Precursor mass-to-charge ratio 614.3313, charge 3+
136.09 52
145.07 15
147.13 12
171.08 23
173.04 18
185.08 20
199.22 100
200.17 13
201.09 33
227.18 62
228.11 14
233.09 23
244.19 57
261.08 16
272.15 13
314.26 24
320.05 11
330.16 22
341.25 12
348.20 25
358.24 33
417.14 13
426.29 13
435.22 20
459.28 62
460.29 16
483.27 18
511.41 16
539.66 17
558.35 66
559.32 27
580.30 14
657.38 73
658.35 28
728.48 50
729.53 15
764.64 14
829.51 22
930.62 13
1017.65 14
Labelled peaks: 147.13: y1 +K | 244.19: y2 +P | 358.24: y3 +N | 459.28: y4 +T | 558.35: y5 +V | 657.38: y6 +V | 728.48: y7 +A | 829.51: y8 +T | 930.62: y9 +T | 1017.65: y10 +S | 764.64: y14²⁺ | 227.18: b2 +LL | 314.26: b3 +S | 341.25: y3-NH3 | 199.22: a2 | 136.09: imm. Y | 460.29: y4 iso1 | 559.32: y5 iso1 | 658.35: y6 iso1 | 729.53: y7 iso1
Top candidate: LLSPYSYSTTAVVTNPK
Confidence: 99%
Formula: C84H133N19O27
Intensity explained: 68%
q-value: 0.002
Species: Homo sapiens
Cleavage: one end was not made by the enzyme

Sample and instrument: The biological material was derived from Homo sapiens. Sample details: material: endomyocardial biopsy, amyloid-rich microdissected area; clinical group: cardiac amyloidosis; extract: S-Trap tryptic digest. Enzymatic digestion was performed using trypsin. The instrument was Orbitrap Fusion, and the fragmentation method was HCD. Fragments were measured at unit resolution, so match them within 0.5 m/z.